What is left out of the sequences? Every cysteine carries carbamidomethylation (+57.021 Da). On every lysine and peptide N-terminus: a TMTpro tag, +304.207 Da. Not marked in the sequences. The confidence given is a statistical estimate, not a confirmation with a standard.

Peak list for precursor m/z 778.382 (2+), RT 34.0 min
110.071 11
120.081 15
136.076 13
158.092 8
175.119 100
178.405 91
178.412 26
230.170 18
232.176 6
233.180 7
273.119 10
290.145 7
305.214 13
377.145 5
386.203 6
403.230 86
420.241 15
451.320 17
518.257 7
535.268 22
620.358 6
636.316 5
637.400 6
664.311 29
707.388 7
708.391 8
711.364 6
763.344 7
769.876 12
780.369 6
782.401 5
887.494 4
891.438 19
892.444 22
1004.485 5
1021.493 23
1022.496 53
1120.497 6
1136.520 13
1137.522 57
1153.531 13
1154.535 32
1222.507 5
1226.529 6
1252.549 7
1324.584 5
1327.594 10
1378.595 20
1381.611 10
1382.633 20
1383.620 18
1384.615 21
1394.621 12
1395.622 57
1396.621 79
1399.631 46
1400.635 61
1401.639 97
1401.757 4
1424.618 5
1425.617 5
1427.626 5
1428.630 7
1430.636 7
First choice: DDELNFDLDR
ID confidence: 99%
Other candidates: none
Modified residues: only the fixed ones | Backbone bonds with an ion: 8 of 9 | Observed mass: 1554.749 Da | Residues whose order the peaks leave open: L4-N5
Annotated peaks:
110.071 11 none
120.081 15 Imm-F
136.076 13 none
158.092 8 y1-NH3
175.119 100 y1
178.405 91 none
178.412 26 none
230.170 18 none
232.176 6 none
233.180 7 none
273.119 10 y2-NH3
290.145 7 y2
305.214 13 whole tag
377.145 5 int NFD
386.203 6 y3-NH3
403.230 86 y3
420.241 15 b1
451.320 17 none
518.257 7 y4
535.268 22 b2
620.358 6 none
636.316 5 a3
637.400 6 none
664.311 29 b3
707.388 7 none
708.391 8 none
711.364 6 none
763.344 7 none
769.876 12 none
780.369 6 none
782.401 5 none
887.494 4 none
891.438 19 b5
892.444 22 y7
1004.485 5 none
1021.493 23 y8
1022.496 53 none
1120.497 6 none
1136.520 13 y9
1137.522 57 none
1153.531 13 b7
1154.535 32 none
1222.507 5 none
1226.529 6 none
1252.549 7 none
1324.584 5 none
1327.594 10 none
1378.595 20 none
1381.611 10 none
1382.633 20 none
1383.620 18 none
1384.615 21 none
1394.621 12 none
1395.622 57 none
1396.621 79 none
1399.631 46 none
1400.635 61 none
1401.639 97 none
1401.757 4 none
1424.618 5 none
1425.617 5 none
1427.626 5 none
1428.630 7 none
1430.636 7 none

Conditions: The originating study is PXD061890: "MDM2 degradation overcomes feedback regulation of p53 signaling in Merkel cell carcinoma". In terms of species, the sample is from Homo sapiens. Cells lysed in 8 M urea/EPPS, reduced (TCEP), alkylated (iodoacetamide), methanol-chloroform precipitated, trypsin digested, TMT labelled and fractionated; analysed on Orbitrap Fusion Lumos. Cleavage enzyme: trypsin. Note that the data were acquired on Orbitrap Fusion Lumos with HCD fragmentation.